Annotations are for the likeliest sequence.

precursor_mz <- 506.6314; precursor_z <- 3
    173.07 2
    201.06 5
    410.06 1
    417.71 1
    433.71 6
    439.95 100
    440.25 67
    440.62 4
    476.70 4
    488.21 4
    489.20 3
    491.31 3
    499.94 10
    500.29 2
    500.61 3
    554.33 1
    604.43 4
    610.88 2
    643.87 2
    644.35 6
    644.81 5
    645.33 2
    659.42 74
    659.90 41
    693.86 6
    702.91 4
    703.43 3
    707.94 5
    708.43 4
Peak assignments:
y12++ 659.42
y12+++ 439.95
y13++ 702.91
b2 201.06
b9++ 488.21
b7-NH3 708.43
Matches:
#1 ISPLSNLHITPGIR, probability 90%
Modifications: none
Chemical formula: C68H116N20O19
Calculated mass: 1516.8726 Da
Share of listed intensity explained: 51%
Cleavages seen: 3 of 13
Observed mass: 1516.872 Da
Order taken from the database: P3-I9, T10-R14

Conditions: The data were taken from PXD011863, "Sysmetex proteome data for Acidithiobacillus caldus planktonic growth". The sample was sourced from Acidithiobacillus caldus. Part of a biomining project studying planktonic and mineral-attached (biofilm) cells of acidophilic bacteria during chalcopyrite bioleaching, alone or in combinations and inoculation orders. This dataset holds proteomes of planktonic Acidithiobacillus caldus cells. Experimental condition: material: planktonic cells. Proteins were digested with trypsin. The instrument used was LTQ Orbitrap Elite. Fragment masses are of low resolution, good to about 0.5 m/z.